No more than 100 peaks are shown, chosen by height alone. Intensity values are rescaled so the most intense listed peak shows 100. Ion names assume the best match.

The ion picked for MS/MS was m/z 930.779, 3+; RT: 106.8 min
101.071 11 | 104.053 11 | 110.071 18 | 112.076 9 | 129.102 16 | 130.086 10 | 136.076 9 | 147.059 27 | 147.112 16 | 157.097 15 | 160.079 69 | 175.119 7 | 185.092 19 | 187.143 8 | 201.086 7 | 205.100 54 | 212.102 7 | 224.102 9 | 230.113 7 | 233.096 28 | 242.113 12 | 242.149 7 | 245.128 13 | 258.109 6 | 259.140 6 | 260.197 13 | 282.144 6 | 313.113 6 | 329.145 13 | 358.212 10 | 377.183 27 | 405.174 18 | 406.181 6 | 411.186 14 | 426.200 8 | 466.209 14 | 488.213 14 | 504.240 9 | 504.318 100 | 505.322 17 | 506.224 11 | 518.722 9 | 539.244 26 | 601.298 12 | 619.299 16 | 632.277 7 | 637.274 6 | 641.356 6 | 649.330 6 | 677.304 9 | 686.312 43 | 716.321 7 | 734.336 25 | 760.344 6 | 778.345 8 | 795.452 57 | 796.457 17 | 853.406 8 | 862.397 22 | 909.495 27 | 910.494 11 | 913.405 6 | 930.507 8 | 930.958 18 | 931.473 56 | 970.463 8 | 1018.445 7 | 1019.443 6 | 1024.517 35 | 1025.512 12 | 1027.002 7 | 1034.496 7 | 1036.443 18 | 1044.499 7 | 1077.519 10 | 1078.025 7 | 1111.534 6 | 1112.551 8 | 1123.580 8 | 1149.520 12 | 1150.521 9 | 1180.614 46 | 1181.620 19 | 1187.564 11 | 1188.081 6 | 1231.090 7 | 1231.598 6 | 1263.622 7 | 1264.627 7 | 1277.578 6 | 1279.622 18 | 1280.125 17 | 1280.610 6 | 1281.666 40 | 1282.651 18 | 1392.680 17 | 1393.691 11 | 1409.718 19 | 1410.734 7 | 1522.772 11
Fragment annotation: 147.112 y1, 260.197 y2, 504.318 y4, 795.452 y7, 909.495 y8, 1024.517 y9, 1123.580 y10, 1180.614 y11, 1281.666 y12, 1409.718 y13, 1522.772 y14, 970.463 y17 2+, 1027.002 y18 2+, 1077.519 y19 2+, 1187.564 y21 2+, 1231.090 y22 2+, 1279.622 y23 2+, 233.096 b2, 637.274 b6, 129.102 y1-H2O, 130.086 y1-NH3, 1263.622 y12-H2O, 1264.627 y12-NH3, 1392.680 y13-NH3, 205.100 a2, 157.097 internal GV, 185.092 internal PS, 212.102 internal NP, 224.102 internal PSG-H2O, 230.113 internal QT, 242.113 internal PSG, 242.149 internal IQ, 245.128 internal PF, 329.145 internal VDN, 358.212 internal PFI, 405.174 internal PSGY, 406.181 internal NPGH, 426.200 internal VDNP, 506.224 internal PSGYT, 101.071 imm(Q), 104.053 imm(M), 110.071 imm(H), 136.076 imm(Y), 505.322 y4 isotope, 796.457 y7 isotope, 910.494 y8 isotope, 1025.512 y9 isotope, 1078.025 y19 2+ isotope, 1181.620 y11 isotope, 1231.598 y22 2+ isotope, 1280.125 y23 2+ isotope, 1393.691 y13-NH3 isotope
Peptide: MTPSGYTLDQC[+71.0371]IQTGVDNPGHPFIK (probable, 85%)
Modifications: propionamide on C11 | Formula: C122H188N32O39S2 | Theoretical neutral mass: 2789.3153 Da | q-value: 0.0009 | Source protein: Creatine kinase S-type, mitochondrial (Ckmt2, Q6P8J7) | Position in protein: 80-104 | Taxon: Mus musculus | Order not shown by the fragments: M1-T2, G5-Y6, D9-C11, P19-H21, P22-F23

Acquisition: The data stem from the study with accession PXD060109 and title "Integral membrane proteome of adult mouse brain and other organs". Organism(s): Mus musculus. Experimental condition: genotype: wild type; material: heart; extract: integral membrane fraction (carbonate-extracted); time: adult. Enzymatic digestion was performed using trypsin.